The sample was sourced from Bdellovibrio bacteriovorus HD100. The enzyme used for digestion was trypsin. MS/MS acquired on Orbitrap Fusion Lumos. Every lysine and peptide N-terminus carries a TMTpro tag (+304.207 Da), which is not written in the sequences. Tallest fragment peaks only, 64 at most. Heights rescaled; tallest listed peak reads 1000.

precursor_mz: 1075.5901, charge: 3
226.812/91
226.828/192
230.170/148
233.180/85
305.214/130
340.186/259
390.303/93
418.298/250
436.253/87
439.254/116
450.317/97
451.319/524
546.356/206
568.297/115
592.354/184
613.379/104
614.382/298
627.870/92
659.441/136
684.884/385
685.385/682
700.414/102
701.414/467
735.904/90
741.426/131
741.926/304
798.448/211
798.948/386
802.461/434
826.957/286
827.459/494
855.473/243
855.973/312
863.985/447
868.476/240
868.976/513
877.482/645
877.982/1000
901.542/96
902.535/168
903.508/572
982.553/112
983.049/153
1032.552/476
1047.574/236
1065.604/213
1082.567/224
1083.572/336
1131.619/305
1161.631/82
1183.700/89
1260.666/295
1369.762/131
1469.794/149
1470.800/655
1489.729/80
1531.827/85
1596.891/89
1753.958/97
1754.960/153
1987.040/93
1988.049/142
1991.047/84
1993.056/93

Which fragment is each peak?
  451.32 y1
  614.38 y2
  701.41 y3
  802.46 y4
  903.51 y5
  1032.55 y6
  1131.62 y7
  1260.67 y8
  1470.80 y10
  735.90 y10^2+
  436.25 b1
  1183.70 b5
  592.35 b5^2+
  627.87 b6^2+
  1369.76 b7
  685.39 b7^2+
  741.93 b8^2+
  1596.89 b9
  798.95 b9^2+
  827.46 b10^2+
  1754.96 b11
  877.98 b11^2+
  983.05 b13^2+
  1047.57 b14^2+
  1161.63 b16^2+
  868.98 b11-18^2+
  340.19 internal PIE
  439.25 internal PIEV
  568.30 internal PIEVE
  305.21 intact tag

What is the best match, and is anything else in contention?
MSKVEADLNGTPIEVETTSYK (confidence 0.99)

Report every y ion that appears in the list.
y1, y2, y3, y4, y5, y6, y7, y8 and y10.